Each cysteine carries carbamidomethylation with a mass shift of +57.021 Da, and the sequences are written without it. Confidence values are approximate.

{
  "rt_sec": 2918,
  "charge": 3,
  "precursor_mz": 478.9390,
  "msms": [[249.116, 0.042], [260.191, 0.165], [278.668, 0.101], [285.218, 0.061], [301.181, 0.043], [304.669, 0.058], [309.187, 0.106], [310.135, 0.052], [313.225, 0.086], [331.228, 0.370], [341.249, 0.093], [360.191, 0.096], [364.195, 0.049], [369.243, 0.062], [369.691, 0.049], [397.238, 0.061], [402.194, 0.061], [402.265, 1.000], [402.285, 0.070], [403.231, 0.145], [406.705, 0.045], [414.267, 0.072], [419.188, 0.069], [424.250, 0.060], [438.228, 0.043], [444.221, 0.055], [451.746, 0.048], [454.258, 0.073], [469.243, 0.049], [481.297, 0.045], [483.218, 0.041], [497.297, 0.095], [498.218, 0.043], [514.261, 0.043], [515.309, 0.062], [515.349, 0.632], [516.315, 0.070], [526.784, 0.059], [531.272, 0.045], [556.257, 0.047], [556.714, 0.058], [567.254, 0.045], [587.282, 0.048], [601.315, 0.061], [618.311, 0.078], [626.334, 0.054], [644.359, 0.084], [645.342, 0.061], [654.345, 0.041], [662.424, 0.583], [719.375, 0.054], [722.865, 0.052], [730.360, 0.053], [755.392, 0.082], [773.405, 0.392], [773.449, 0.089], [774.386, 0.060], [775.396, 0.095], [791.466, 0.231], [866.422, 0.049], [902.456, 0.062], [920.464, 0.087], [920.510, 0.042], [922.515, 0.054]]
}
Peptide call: AKLTTEEFIAAIK (99%)
Mods: none
Elemental formula: C66H111N15O20
Calculated mass: 1433.8130 Da
Explained intensity: 63%
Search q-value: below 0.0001
Stretches of unproven order: A1-L3, I12-K13
What each peak is:
260.191: y2
313.225: b3
331.228: y3
397.238: b4-NH3
402.265: y4
403.231: int(FIAA)
414.267: b4
451.746: y8-H2O(2+)
497.297: b5-H2O
515.309: b5
515.349: y5
644.359: b6
662.424: y6
755.392: b7-H2O
773.405: b7
773.449: y7-H2O
791.466: y7
902.456: b8-H2O
920.464: b8
920.510: y8

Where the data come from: Proteolysis: trypsin.